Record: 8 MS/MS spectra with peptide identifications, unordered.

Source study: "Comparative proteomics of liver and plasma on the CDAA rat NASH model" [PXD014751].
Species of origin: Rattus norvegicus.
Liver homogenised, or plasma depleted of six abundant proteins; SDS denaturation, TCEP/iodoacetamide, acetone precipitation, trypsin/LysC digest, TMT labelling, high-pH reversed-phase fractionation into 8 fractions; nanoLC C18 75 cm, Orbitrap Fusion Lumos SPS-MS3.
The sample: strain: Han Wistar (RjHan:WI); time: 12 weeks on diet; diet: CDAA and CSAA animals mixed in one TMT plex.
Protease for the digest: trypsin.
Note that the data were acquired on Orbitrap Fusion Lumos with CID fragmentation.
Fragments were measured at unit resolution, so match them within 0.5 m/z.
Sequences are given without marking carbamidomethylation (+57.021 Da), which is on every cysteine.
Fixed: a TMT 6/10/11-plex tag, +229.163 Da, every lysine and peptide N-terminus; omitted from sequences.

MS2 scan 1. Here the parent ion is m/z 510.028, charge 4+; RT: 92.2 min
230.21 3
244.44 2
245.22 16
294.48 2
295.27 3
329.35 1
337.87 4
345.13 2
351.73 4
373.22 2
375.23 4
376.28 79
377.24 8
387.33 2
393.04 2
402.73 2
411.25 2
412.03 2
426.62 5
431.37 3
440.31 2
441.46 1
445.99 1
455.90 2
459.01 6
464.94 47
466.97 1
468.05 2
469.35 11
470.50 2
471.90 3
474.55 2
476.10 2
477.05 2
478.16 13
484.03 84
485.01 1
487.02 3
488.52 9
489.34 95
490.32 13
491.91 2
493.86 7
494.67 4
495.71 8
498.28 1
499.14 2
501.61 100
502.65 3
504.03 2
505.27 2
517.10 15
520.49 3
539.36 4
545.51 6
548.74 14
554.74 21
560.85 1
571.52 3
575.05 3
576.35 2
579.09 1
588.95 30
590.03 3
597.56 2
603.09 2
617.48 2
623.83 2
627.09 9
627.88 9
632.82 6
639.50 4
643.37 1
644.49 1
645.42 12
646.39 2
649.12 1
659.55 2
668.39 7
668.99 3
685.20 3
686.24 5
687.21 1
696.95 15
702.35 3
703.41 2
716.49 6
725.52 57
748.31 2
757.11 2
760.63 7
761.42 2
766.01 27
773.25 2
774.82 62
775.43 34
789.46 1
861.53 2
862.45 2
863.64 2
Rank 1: ACQIAHEHTDGVIK (0.99)
Modified residues: only the fixed ones | Formula: C82[13C]8H147N23[15N]2O26S | Bonds covered: 6 of 13
Interpreted peaks: y1 376.28 | y2 489.34 | y2^2 245.22 | y4 645.42 | y6 861.53 | y9^2 632.82 | y10^2 668.39 | b4 702.35 | b8^2 588.95 | b10^2 696.95 | b10^3 464.94 | b12^2 774.82 | b12^3 517.10 | b13^3 554.74 | b12-H2O^2 766.01 | b11^3 or y11^3 484.03 | y1 iso1 377.24 | y2 iso1 490.32 | y4 iso1 646.39 | b4 iso1 703.41

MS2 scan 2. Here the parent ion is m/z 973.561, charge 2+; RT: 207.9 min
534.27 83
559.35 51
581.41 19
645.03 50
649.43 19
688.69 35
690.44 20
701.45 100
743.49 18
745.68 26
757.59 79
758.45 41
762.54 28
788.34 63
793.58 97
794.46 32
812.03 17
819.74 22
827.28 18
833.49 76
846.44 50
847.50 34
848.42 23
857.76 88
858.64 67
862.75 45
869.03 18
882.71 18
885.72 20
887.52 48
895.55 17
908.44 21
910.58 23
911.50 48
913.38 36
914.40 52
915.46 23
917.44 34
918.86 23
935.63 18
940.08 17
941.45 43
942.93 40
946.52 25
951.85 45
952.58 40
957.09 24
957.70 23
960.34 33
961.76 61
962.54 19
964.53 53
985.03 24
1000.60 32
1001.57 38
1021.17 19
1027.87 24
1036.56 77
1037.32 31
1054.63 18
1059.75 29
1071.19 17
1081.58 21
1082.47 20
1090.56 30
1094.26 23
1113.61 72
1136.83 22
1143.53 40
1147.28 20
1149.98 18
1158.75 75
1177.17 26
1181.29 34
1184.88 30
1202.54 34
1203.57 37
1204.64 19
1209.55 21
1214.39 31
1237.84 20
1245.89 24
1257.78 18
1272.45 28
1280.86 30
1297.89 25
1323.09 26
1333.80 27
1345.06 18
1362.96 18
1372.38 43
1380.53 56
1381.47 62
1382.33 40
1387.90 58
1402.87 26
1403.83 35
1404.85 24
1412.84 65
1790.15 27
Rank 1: ITDNDVLIALDSAK (0.99)
Modified residues: only the fixed ones | Formula: C80[13C]8H150N18[15N]2O28 | Bonds covered: 8 of 13
Interpreted peaks: y3 534.27 | y4 649.43 | y5 762.54 | y6 833.49 | y7 946.52 | y8 1059.75 | y9 1158.75 | y11 1387.90 | b3 559.35 | b5 788.34 | b6 887.52 | b7 1000.60 | b8 1113.61 | b10 1297.89 | b11 1412.84 | precursor-H2O^2 964.53

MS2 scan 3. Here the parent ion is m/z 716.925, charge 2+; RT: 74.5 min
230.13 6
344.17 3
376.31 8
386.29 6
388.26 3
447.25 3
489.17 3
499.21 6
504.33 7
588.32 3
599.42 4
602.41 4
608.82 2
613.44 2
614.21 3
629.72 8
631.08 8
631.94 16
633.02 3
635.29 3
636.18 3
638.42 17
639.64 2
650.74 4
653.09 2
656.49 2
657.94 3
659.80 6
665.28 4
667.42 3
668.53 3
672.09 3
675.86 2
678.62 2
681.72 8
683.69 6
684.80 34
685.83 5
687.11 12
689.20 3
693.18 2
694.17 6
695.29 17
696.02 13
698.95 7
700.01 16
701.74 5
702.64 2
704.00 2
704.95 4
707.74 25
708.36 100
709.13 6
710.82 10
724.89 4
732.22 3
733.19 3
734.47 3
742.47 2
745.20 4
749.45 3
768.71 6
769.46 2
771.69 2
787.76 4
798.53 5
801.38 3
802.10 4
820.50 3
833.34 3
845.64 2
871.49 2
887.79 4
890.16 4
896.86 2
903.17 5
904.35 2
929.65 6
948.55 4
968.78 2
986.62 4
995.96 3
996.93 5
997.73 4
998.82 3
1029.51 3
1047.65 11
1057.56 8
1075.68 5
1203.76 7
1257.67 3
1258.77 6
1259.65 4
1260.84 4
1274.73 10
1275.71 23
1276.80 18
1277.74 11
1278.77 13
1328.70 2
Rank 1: RVQANMGAK (0.99)
Modified residues: only the fixed ones | Formula: C55[13C]8H111N17[15N]2O16S | Bonds covered: 8 of 8
Interpreted peaks: y1 376.31 | y2 447.25 | y3 504.33 | y5 749.45 | y6 820.50 | y7 948.55 | y8 1047.65 | b1 386.29 | b3 613.44 | b4 684.80 | b5 798.53 | b6 929.65 | b7 986.62 | b8 1057.56 | b4-NH3 667.42 | precursor-H2O^2 708.36 | b4 iso1 685.83

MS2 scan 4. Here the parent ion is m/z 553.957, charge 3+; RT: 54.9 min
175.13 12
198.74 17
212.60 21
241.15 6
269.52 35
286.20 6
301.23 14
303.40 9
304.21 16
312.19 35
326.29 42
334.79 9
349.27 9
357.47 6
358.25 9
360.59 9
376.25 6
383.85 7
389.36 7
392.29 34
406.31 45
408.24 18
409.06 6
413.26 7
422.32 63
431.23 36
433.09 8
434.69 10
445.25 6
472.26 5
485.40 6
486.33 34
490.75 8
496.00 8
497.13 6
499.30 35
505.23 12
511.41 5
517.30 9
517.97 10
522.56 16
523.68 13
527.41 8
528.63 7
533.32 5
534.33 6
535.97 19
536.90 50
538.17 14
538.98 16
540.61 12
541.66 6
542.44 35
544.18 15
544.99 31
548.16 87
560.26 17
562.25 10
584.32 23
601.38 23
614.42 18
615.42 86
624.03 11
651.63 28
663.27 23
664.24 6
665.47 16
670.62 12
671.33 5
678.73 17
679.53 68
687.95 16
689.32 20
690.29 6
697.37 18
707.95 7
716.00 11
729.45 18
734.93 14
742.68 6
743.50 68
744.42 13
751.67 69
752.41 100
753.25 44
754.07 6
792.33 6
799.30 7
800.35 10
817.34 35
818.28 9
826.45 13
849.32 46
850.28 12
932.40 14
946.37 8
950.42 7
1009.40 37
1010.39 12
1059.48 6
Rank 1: QSRLEQEEQQR (0.99)
Modified residues: only the fixed ones | Formula: C64[13C]4H115N22[15N]O25 | Bonds covered: 10 of 10
Interpreted peaks: y1 175.13 | y3 431.23 | y4 560.26 | y5 689.32 | y6 817.34 | y7 946.37 | y8 1059.48 | y9^3 406.31 | b1 358.25 | b2 445.25 | b3 601.38 | b3^2 301.23 | b5^2 422.32 | b6^2 486.33 | b8^2 615.42 | b9^2 679.53 | b10^2 743.50 | y2-NH3 286.20 | b3-NH3 584.32 | b4-NH3 697.37 | precursor-H2O^3 548.16 | y5 iso1 690.29 | y6 iso1 818.28

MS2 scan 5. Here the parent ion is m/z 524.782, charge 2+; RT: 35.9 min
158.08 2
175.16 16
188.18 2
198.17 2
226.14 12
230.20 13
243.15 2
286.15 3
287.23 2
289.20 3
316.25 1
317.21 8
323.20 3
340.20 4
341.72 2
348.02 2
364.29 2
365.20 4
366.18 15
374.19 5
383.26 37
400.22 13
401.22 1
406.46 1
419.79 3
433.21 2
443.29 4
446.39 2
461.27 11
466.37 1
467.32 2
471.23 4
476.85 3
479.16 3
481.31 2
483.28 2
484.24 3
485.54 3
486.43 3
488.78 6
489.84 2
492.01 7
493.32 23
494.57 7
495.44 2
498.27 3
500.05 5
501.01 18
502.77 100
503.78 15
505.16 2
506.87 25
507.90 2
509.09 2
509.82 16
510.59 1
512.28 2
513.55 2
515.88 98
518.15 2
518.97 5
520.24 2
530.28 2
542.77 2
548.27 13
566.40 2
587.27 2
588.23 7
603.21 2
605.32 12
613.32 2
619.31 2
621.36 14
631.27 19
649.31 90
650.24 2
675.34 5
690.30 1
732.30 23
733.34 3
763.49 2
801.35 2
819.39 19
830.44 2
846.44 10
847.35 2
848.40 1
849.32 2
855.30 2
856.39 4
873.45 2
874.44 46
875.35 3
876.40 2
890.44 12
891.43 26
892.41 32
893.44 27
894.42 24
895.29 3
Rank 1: SGSSTPQR (0.99)
Modified residues: only the fixed ones | Formula: C39[13C]4H74N13[15N]O16 | Bonds covered: 6 of 7
Interpreted peaks: y1 175.16 | y3 400.22 | y5 588.23 | y6 675.34 | y7 732.30 | b1 317.21 | b2 374.19 | b3 461.27 | b4 548.27 | b5 649.31 | b7 874.44 | y4-H2O 483.28 | y4-NH3 484.24 | b3-H2O 443.29 | b4-H2O 530.28 | b5-H2O 631.27 | b7-H2O 856.39 | a1 289.20 | a3 433.21 | a4 520.24 | a5 621.36 | a7 846.44 | precursor-H2O^2 515.88 | y3 iso1 401.22 | b5 iso1 650.24 | y7 iso1 733.34 | b7 iso1 875.35

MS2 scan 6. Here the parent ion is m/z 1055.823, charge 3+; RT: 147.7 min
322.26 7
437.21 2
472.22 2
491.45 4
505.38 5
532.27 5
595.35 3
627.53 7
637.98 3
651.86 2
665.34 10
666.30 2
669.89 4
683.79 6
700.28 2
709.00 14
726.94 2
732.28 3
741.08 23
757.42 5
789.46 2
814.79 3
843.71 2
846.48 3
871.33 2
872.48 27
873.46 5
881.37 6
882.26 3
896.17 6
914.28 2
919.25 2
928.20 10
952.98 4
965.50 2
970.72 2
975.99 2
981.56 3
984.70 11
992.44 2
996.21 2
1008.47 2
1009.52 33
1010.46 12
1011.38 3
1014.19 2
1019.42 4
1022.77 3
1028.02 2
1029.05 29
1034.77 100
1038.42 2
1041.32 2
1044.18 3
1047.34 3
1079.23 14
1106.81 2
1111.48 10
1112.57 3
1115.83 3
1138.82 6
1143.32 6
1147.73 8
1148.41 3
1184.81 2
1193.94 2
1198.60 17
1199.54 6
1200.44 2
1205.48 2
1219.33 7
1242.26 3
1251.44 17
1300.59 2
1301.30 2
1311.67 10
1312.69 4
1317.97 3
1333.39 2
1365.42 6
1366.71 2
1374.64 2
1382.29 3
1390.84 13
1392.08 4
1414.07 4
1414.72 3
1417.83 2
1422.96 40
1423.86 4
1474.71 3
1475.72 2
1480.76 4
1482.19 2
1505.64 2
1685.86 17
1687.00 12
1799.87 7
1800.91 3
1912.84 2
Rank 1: STNPQDHPM[+15.9949]INPNYLSTETDVEDFR (0.99)
Modified residues: oxidation on M9 | Formula: C132[13C]4H206N35[15N]O49S | Bonds covered: 17 of 24
Interpreted peaks: y2 322.26 | y3 437.21 | y5 665.34 | y7 881.37 | y8 1010.46 | y9 1111.48 | y10 1198.60 | y11 1311.67 | y12 1474.71 | y14 1685.86 | y15 1799.87 | y18^2 1079.23 | y19^2 1147.73 | y23^2 1374.64 | b3 532.27 | b5 757.42 | b6 872.48 | b7 1009.52 | b7^2 505.38 | b9^2 627.53 | b10 1366.71 | b11 1480.76 | b11^2 741.08 | b14^2 928.20 | b15^2 984.70 | b16^2 1028.02 | b18^2 1143.32 | b20^2 1251.44 | b23^2 1422.96 | a7 981.56 | y5 iso1 666.30 | b6 iso1 873.46 | y7 iso1 882.26 | y8 iso1 1011.38 | y9 iso1 1112.57 | y10 iso1 1199.54 | y11 iso1 1312.69 | y12 iso1 1475.72 | y14 iso1 1687.00 | y15 iso1 1800.91

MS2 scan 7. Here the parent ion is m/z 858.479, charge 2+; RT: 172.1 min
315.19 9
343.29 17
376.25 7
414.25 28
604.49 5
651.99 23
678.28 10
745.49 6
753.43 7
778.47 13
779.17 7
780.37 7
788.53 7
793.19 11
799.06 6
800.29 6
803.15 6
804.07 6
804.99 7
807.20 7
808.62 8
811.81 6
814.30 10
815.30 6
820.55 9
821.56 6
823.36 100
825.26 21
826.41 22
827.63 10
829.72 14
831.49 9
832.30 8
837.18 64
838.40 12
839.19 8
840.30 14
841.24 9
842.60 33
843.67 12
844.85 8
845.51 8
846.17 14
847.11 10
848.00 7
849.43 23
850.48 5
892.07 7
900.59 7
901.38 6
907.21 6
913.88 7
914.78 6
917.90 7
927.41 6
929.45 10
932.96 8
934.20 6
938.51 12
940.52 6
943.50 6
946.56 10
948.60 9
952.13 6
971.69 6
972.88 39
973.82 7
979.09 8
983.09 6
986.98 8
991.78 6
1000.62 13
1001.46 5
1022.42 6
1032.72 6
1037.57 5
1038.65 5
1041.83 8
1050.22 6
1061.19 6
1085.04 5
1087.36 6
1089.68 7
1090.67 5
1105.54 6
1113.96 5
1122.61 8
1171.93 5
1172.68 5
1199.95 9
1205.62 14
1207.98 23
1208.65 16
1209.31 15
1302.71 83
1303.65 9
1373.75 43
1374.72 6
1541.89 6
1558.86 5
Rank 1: IAPPAVTGSLEFER (0.99)
Modified residues: only the fixed ones | Formula: C75[13C]4H127N18[15N]O23 | Bonds covered: 7 of 13
Interpreted peaks: y6 780.37 | y8 938.51 | y9 1037.57 | y11 1205.62 | y12 1302.71 | y12^2 651.99 | y13 1373.75 | b1 343.29 | b2 414.25 | b6 778.47 | b13 1541.89 | a1 315.19 | precursor-H2O^2 849.43 | y12 iso1 1303.65 | y13 iso1 1374.72

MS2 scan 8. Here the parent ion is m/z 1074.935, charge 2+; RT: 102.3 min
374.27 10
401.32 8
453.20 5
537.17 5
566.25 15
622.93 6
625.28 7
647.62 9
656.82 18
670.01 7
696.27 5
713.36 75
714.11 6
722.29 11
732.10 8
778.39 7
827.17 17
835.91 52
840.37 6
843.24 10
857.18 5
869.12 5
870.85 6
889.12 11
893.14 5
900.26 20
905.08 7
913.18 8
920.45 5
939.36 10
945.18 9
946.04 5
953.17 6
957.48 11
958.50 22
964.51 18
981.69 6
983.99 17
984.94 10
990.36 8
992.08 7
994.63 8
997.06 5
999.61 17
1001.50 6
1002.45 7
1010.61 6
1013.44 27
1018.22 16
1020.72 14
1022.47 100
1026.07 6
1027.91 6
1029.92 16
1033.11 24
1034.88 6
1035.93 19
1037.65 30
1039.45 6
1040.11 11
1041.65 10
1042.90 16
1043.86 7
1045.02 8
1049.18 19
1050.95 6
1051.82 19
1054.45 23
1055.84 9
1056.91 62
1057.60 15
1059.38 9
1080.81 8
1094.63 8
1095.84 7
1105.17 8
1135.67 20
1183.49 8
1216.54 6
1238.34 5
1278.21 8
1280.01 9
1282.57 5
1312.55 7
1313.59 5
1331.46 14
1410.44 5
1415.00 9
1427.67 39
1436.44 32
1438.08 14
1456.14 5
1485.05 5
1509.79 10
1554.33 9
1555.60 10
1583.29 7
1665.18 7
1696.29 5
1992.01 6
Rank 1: QAHFPEDEEDQDEEDS (0.99)
Modified residues: only the fixed ones | Formula: C85[13C]4H126N21[15N]O40 | Bonds covered: 10 of 15
Interpreted peaks: y6 722.29 | y12 1436.44 | b3 566.25 | b4 713.36 | b6 939.36 | b7 1054.45 | b8 1183.49 | b9 1312.55 | b9^2 656.82 | b10 1427.67 | b11 1555.60 | b12^2 835.91 | b15^2 1022.47 | b4-NH3 696.27 | b7-NH3 1037.65 | b10-NH3 1410.44 | a2 401.32 | b9 iso1 1313.59